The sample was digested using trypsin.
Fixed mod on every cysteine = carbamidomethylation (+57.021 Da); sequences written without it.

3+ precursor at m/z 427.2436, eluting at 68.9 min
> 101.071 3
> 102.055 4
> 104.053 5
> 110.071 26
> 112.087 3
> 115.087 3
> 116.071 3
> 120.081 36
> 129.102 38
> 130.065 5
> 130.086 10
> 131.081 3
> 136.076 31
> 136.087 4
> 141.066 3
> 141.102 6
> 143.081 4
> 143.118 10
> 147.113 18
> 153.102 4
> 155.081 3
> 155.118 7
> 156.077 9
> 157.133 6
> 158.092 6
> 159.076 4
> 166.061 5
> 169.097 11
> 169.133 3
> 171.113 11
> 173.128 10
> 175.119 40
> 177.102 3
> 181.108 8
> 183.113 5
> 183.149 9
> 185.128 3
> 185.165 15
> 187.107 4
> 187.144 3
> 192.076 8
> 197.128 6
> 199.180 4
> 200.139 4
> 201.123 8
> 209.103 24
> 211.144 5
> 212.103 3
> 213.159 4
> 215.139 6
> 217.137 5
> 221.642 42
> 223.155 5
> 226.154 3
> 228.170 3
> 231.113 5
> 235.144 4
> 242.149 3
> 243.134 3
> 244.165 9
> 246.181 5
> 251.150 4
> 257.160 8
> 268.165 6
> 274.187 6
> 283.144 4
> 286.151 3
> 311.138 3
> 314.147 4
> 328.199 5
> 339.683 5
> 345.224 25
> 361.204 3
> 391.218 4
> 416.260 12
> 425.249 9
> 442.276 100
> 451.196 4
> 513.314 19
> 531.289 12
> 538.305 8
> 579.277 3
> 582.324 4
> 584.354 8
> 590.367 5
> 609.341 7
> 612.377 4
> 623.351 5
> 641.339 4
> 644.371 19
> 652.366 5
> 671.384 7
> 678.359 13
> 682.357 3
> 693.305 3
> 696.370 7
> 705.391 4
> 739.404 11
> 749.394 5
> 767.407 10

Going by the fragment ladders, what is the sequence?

Precursor m/z 427.2436 at 3+ works out to 1278.709 Da neutral mass.

y series, read from the C-terminus, beginning at water plus a proton (19.018):
y1 175.119: +156.101 = R
y2 274.187: +99.068 = V
y3 345.224: +71.037 = A
y4 442.276: +97.052 = P
y5 513.314: +71.038 = A
y6 584.354: +71.040 = A
y7 671.384: +87.030 = S
Interval from the last y ion to the full peptide (MH+): 608.33 = a gap, not read here

In the b series, reading runs from the N-terminus and begins at a proton (1.007):
b2 228.170: +227.163 = maybe K + V; order not shown
b4 538.305: +310.135 = maybe F + Y; order not shown
b5 609.341: +71.036 = A
b6 696.370: +87.029 = S
b7 767.407: +71.037 = A

Reading, N- to C-terminus: (227.163 Da)(310.135 Da)ASAAPAVR (unresolved stretches are given as masses).

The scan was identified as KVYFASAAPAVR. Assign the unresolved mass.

KV weighs 227.163, for the gap of 227.163.
YF weighs 310.132, for the gap of 310.135.
Peptide mass: 1278.708 Da (calculated).

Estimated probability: 99%
Interpreted peaks: 442.276 (y4) | 221.642 (y4 2+) | 175.119 (y1) | 120.081 (F immonium) | 136.076 (Y immonium) | 345.224 (y3) | 513.314 (y5) | 678.359 (b6-H2O) | 171.113 (int(AV)) | 169.097 (int(AP)) | 143.118 (int(AV-CO)) | 767.407 (b7) | 425.249 (y4-NH3) | 257.160 (y5 2+) | 538.305 (b4) | 584.354 (y6) | 696.370 (b6) | 609.341 (b5) | 671.384 (y7) | 158.092 (y1-NH3) | 274.187 (y2) | 268.165 (int(PAV)) | 141.102 (int(AP-CO)) | 339.683 (b6-H2O 2+) | 211.144 (b2-NH3) | 328.199 (y3-NH3) | 749.394 (b7-H2O) | 143.081 (int(AA)) | 159.076 (int(AS)) | 283.144 (int(YF-CO)) | 131.081 (int(AS-CO)) | 228.170 (b2) | 115.087 (int(AA-CO)) | 141.066 (int(AS-H2O)) | 311.138 (int(YF)) | 112.087 (R-NH3 immonium)